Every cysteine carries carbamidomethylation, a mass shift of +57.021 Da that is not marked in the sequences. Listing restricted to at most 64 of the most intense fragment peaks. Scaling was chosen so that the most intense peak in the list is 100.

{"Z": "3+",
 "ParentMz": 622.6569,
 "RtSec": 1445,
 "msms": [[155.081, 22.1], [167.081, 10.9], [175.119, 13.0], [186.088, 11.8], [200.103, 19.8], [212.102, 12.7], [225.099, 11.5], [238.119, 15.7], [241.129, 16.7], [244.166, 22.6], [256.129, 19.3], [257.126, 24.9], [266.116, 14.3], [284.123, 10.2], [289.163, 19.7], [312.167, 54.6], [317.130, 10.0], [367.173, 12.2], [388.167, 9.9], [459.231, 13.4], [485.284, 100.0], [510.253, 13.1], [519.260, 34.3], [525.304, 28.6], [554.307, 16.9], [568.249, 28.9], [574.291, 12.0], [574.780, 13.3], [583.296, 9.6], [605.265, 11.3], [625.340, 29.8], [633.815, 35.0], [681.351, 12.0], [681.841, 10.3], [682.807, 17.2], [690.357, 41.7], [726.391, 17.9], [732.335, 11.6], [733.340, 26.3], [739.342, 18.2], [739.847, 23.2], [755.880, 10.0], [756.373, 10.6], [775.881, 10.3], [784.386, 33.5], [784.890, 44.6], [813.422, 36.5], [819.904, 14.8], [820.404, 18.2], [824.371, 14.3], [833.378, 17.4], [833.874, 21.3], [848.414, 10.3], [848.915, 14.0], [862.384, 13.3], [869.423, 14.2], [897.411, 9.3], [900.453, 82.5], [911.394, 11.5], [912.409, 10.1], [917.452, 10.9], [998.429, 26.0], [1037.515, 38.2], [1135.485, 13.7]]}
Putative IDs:
  SGLRYVCLSETAEKPR [45%]
  LLAGFMGVMNNMRKQR [20%]
Explained peaks, taking the likeliest candidate: y1 at 175.119; b5 2+ at 289.163; y8 2+ at 459.231; b9-NH3 2+ at 510.253; b10-H2O 2+ at 574.291; b10-NH3 2+ at 574.780; b10 2+ at 583.296; b11 2+ at 633.815; y7-NH3 at 813.422; y8-NH3 at 900.453; y8 at 917.452

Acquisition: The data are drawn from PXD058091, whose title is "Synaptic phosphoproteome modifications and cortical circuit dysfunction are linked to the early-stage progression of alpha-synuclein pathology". Taxon: Mus musculus. Sample conditions: strain: C57; material: sensorimotor cortex homogenate; treatment: alpha-synuclein preformed fibrils; time: 3 months post-injection; extract: phosphopeptide enrichment (PolyMAC). Cleavage enzyme: trypsin. Instrument: Orbitrap Fusion Lumos, HCD.